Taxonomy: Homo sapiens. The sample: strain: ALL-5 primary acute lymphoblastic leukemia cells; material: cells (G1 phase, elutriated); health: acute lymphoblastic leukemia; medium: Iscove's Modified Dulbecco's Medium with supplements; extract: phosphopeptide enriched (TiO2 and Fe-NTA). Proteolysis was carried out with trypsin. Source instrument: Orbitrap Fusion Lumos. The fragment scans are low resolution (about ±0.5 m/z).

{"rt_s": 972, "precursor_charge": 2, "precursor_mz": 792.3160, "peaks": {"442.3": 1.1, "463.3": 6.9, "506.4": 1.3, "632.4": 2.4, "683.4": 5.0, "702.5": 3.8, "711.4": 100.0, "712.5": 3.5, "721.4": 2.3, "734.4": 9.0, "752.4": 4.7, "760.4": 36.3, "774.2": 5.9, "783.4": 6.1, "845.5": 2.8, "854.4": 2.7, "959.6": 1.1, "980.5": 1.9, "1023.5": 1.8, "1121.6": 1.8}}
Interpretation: [TMT6plex]-M[Oxidation]EGS[Phospho]DFESSGGR (confidence 0.90)
PTMs: a TMT 6/10/11-plex tag on the N-terminus, oxidation on M1 and phosphorylation on S4; Monoisotopic mass: 1582.6174 Da; Mass error: +0.1 ppm; Intensity explained: 17%; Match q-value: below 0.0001; Neutral mass: 1582.617 Da
Annotation: y5 = 463.3; b2 = 506.4; b4-98 = 632.4; a4 = 702.5; y7-18 = 721.4; prec-18(2+) = 783.4; b5 = 845.5; y8 = 854.4; y10-98 = 980.5; b7-98 = 1023.5; b7 = 1121.6